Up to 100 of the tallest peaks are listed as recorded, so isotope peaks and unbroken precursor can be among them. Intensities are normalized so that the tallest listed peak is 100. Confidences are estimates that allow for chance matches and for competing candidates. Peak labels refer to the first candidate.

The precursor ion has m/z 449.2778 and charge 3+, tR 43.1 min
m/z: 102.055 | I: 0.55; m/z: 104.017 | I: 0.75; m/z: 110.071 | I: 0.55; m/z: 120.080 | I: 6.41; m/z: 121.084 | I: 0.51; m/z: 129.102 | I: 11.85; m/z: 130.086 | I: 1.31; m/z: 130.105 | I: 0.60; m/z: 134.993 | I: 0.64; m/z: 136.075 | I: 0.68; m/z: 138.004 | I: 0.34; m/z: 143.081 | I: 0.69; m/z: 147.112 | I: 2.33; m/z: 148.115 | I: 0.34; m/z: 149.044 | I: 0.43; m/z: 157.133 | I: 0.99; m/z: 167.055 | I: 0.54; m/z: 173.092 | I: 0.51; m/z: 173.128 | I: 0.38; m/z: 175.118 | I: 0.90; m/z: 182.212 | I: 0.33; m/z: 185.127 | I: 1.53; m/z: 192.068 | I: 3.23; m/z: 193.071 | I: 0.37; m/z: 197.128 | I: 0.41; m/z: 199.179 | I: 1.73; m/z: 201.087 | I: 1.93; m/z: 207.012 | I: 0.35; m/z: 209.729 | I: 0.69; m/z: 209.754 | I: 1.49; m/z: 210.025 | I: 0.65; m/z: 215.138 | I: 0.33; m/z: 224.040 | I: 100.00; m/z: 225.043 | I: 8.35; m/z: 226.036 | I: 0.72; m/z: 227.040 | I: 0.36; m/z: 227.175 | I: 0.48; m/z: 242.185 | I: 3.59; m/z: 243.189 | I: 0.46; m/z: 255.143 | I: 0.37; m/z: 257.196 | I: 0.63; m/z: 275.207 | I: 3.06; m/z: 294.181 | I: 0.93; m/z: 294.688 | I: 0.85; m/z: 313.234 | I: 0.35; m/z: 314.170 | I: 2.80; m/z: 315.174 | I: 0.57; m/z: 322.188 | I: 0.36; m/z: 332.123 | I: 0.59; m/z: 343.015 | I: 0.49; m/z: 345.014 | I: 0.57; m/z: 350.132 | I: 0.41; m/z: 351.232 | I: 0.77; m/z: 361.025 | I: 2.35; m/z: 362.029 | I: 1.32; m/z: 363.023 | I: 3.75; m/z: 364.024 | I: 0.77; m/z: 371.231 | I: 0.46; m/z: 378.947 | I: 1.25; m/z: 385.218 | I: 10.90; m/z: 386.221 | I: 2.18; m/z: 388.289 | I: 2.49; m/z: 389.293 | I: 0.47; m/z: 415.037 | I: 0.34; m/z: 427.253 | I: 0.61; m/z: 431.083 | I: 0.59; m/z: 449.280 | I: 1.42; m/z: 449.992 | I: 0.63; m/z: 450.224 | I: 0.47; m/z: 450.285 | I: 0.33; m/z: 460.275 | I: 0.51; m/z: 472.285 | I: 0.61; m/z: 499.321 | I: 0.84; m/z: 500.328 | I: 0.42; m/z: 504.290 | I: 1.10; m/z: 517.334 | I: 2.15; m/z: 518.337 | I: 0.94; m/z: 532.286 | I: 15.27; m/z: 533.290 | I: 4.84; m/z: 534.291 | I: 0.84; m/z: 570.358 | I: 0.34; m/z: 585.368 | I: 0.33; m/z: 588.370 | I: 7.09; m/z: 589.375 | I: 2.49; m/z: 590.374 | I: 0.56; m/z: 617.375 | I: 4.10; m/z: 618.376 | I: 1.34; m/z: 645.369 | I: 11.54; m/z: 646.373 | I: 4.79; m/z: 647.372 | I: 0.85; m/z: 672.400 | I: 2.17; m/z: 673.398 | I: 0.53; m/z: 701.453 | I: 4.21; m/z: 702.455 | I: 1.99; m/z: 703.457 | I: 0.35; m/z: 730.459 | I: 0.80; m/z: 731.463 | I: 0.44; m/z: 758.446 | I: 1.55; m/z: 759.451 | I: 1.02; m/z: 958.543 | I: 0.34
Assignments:
147.112,y1 +K
275.207,y2 +K
388.289,y3 +L
517.334,y4 +E
588.370,y5 +A
294.688,y5++
701.453,y6 +L
351.232,y6++
385.218,b3 +RLD
532.286,b4 +F
645.369,b5 +L
129.102,y1-H2O
130.086,y1-NH3
257.196,y2-H2O
499.321,y4-H2O
570.358,y5-H2O
504.290,a4
617.375,a5
449.280,p+++
314.170,internal LAE
427.253,internal LLAE
102.055,imm. E
120.080,imm. F
121.084,imm. F isotope
130.105,y1-H2O isotope
148.115,y1 isotope
315.174,internal LAE isotope
386.221,b3 isotope
389.293,y3 isotope
500.328,y4-H2O isotope
518.337,y4 isotope
533.290,b4 isotope
534.291,b4 2nd isotope
589.375,y5 isotope
590.374,y5 2nd isotope
618.376,a5 isotope
646.373,b5 isotope
647.372,b5 2nd isotope
702.455,y6 isotope
703.457,y6 2nd isotope
Putative IDs: {"RLDFLLAELKK": "99%"}
Formula: C63H108N16O16
Error: -1.0 ppm
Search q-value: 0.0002

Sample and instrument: Enzymatic digestion was performed using trypsin. Instrument = Q Exactive HF.